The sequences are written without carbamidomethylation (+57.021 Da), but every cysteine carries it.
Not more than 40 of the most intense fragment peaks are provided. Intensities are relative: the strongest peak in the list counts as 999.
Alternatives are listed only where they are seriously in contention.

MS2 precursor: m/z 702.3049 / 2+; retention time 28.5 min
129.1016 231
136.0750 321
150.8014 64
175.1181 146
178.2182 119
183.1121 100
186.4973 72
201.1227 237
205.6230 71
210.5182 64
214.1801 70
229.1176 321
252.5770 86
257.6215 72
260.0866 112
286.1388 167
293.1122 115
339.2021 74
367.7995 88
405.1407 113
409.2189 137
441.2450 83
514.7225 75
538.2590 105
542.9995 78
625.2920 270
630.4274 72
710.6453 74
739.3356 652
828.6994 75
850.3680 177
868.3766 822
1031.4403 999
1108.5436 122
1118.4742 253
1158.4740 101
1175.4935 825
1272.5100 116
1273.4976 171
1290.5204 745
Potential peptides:
  IN(+0.98)GSYENSESFR	99%
Monoisotopic mass: 1402.6001 Da | Error: -3.4 ppm | Share of listed intensity explained: 79% | Backbone bonds with an ion: 10 of 11 | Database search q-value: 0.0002 | From protein: TonB-dependent siderophore receptor (Fjoh_2280, A5FHK7) | Location: 207-218 | Organism: Flavobacterium johnsoniae
Peak assignments: 136.0750 is imm(Y); 175.1181 is y(1); 201.1227 is a(2); 229.1176 is b(2); 260.0866 is internal-N(+0.98)GS; 286.1388 is b(3); 293.1122 is internal-YE; 409.2189 is y(3); 538.2590 is y(4); 625.2920 is y(5); 739.3356 is y(6); 850.3680 is y(7)-H2O; 868.3766 is y(7); 1031.4403 is y(8); 1118.4742 is y(9); 1158.4740 is y(10)-NH3; 1175.4935 is y(10); 1272.5100 is y(11)-H2O; 1273.4976 is y(11)-NH3; 1290.5204 is y(11)

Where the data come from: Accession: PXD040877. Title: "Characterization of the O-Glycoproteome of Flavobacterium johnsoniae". The sample comes from Flavobacterium johnsoniae UW101. Sample conditions: strain: UW101; extract: SDS-PAGE gel bands, trypsin digest. Digestion: trypsin. MS instrument: Orbitrap Fusion Lumos.